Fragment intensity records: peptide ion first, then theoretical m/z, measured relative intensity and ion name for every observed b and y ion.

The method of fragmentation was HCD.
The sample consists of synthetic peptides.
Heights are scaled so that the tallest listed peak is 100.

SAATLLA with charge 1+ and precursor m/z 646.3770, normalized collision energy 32
[
159.076: I = 33 b2
203.139: I = 36 y2
230.114: I = 47 b3
331.161: I = 100 b4
444.245: I = 64 b5
557.329: I = 22 b6
]

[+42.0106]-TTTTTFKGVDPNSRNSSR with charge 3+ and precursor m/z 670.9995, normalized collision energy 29
[
175.119: I = 2 y1
346.161: I = 1 b3
459.231: I = 100 y8^2+
594.789: I = 14 y11^2+
653.320: I = 1 b12^2+
658.837: I = 10 y12^2+
732.371: I = 9 y13^2+
782.895: I = 10 y14^2+
833.419: I = 9 y15^2+
883.943: I = 4 y16^2+
917.455: I = 4 y8
934.466: I = 2 y17^2+
1094.536: I = 9 b10
]

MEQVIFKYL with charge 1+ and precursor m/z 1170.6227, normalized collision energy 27
[
261.090: I = 8 b2
389.149: I = 68 b3
423.260: I = 29 y3
488.217: I = 100 b4
570.329: I = 41 y4
601.301: I = 61 b5
683.413: I = 18 y5
748.370: I = 44 b6
876.465: I = 11 b7
1039.528: I = 72 b8
]

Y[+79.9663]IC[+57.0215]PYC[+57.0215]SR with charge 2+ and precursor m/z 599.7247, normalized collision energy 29
[
175.119: I = 5 y1
262.151: I = 5 y2
341.652: I = 7 y5^2+
357.121: I = 18 b2
421.668: I = 34 y6^2+
422.182: I = 10 y3
517.152: I = 18 b3
585.245: I = 6 y4
682.298: I = 100 y5
842.328: I = 44 y6
]

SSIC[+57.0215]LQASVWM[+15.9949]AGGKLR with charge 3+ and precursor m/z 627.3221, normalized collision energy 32
[
175.071: I = 35 b2
175.119: I = 34 y1
288.155: I = 13 b3
288.203: I = 13 y2
301.193: I = 6 y6^2+
374.710: I = 5 y7^2+
416.298: I = 3 y3
448.186: I = 18 b4
467.750: I = 36 y8^2+
473.319: I = 14 y4
517.284: I = 13 y9^2+
530.341: I = 52 y5
560.800: I = 34 y10^2+
596.319: I = 64 y11^2+
601.378: I = 73 y6
660.348: I = 77 y12^2+
716.890: I = 84 y13^2+
748.413: I = 46 y7
796.905: I = 100 y14^2+
847.398: I = 6 b8
853.447: I = 17 y15^2+
934.493: I = 75 y8
1033.561: I = 22 y9
1120.593: I = 42 y10
1191.630: I = 37 y11
1319.689: I = 14 y12
]

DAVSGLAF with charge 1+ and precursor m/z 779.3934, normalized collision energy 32
[
166.086: I = 18 y1
187.071: I = 72 b2
237.123: I = 85 y2
286.140: I = 100 b3
373.172: I = 73 b4
430.193: I = 77 b5
494.261: I = 6 y5
543.277: I = 80 b6
614.314: I = 25 b7
]

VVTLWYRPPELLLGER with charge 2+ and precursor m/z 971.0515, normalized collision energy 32
[
175.119: I = 60 y1
300.192: I = 20 b3
700.435: I = 20 y6
918.520: I = 40 b7
1023.583: I = 100 y9
]